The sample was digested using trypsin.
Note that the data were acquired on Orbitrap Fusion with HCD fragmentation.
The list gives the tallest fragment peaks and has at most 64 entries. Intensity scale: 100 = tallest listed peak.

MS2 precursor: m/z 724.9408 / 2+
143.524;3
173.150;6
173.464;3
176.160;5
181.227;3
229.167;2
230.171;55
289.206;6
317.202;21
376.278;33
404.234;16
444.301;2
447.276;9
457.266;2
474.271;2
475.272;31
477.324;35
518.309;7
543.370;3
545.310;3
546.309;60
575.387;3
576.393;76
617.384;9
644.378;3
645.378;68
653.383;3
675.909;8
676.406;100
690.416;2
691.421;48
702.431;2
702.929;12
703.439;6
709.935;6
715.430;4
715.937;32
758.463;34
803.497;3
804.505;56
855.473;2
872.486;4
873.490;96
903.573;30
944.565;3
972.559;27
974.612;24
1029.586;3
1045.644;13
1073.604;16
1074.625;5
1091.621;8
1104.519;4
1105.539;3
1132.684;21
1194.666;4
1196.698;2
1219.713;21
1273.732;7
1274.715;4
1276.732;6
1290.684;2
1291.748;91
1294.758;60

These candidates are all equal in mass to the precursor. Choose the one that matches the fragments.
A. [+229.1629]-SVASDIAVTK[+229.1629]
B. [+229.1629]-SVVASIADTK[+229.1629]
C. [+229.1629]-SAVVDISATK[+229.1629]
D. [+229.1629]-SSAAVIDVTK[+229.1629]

D fits best. Ion matches (b and y): 8 for A, 6 for B, 6 for C and 18 for D.

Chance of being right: 99%
Annotation: 230.171: tag ion, 289.206: a1, 317.202: b1, 376.278: y1, 404.234: b2, 447.276: a3, 457.266: b3-H2O, 475.272: b3, 477.324: y2, 546.309: b4, 576.393: y3, 617.384: a5, 645.378: b5, 691.421: y4, 715.937: precursor-H2O++, 758.463: b6, 804.505: y5, 855.473: b7-H2O, 873.490: b7, 903.573: y6, 944.565: a8, 972.559: b8, 974.612: y7, 1045.644: y8, 1073.604: b9, 1132.684: y9